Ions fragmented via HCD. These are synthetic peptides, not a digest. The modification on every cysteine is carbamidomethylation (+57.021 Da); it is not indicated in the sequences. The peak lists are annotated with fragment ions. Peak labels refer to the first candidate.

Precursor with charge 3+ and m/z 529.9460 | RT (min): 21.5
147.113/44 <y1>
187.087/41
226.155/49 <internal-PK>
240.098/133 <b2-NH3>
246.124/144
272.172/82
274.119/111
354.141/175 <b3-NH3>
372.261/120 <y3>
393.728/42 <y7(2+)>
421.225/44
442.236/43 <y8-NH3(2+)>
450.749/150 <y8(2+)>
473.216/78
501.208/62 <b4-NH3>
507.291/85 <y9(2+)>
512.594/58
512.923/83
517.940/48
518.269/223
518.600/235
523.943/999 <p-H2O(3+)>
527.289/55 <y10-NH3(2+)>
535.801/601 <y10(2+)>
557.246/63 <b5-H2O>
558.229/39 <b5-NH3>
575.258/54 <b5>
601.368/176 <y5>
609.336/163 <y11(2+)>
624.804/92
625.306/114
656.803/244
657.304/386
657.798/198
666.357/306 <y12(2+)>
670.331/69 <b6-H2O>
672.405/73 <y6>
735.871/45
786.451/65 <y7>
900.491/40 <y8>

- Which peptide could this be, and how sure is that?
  {"QQNFGLNNATQPKK": 0.99}

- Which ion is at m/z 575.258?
  The peak at m/z 575.258 belongs to b5, i.e. the first 5 residues (QQNFG), charge 1+.

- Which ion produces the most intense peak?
  That peak, m/z 523.943, is p-H2O(3+): the whole peptide after loss of water.

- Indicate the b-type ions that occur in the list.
  b5.